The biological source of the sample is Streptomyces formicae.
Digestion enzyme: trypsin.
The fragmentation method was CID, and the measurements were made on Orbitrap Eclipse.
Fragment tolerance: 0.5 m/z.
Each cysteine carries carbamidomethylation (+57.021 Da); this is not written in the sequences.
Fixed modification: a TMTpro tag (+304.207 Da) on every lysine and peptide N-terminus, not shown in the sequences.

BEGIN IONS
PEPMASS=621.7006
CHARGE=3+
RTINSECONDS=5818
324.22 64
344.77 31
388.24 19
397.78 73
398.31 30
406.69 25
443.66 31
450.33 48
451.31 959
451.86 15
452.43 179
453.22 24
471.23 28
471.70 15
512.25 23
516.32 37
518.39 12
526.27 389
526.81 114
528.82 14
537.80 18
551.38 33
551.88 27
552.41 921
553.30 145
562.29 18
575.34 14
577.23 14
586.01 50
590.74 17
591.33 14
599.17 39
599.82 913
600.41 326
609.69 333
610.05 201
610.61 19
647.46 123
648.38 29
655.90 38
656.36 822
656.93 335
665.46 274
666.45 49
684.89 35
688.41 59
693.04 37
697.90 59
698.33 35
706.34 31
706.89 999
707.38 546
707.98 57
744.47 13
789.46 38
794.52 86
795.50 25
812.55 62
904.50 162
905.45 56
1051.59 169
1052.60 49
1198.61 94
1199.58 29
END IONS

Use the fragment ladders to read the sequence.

At charge 3+, a precursor m/z of 621.7006 gives a neutral mass of 1862.080 Da.

For the y series, read from the C-terminus and start from water plus a proton (19.018):
y1 451.31: +432.29 = K(+304.21)
y2 552.41: +101.10 = T
y3 665.46: +113.05 = L/I
y4 812.55: +147.09 = F
Step from the final y ion to the whole peptide (MH+): 1050.54 = residues left unassigned

b ladder (N-terminus first), start = proton (1.007):
b(n) 575.34: +574.33 = a gap that fits N + R, after taking off the terminal +304.21 (order open)
b(n) 688.41: +113.07 = L/I
b(n) 789.46: +101.05 = T
b(n) 904.50: +115.04 = D
b(n) 1051.59: +147.09 = F
b(n) 1198.61: +147.02 = F
End of the b ladder to MH+ - H2O: 646.47 = residues left unassigned

These singly charged ions give only part of the sequence: [574.33 Da]LTDFFLTK. L = Leu or Ile.

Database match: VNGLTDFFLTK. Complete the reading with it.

(tmtpro)-VNG weighs 574.340, for the gap of 574.33.
The whole peptide comes to 1862.080 Da, against 1862.080 measured.

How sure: 99%
Annotated peaks:
ion	m/z
b10²⁺	706.89
y1	451.31
y2	552.41
b8²⁺	599.82
b9²⁺	656.36
b7²⁺	526.27
y3	665.46
b7	1051.59
b6	904.50
y2 isotope	553.30
y3-H2O or b9-H2O²⁺	647.46
b8	1198.61
y4-H2O	794.52
y4	812.55
b4	688.41
b10-H2O²⁺	697.90
b6 isotope	905.45
y3 isotope	666.45
b7 isotope	1052.60
b5	789.46
b8 isotope	1199.58
b3	575.34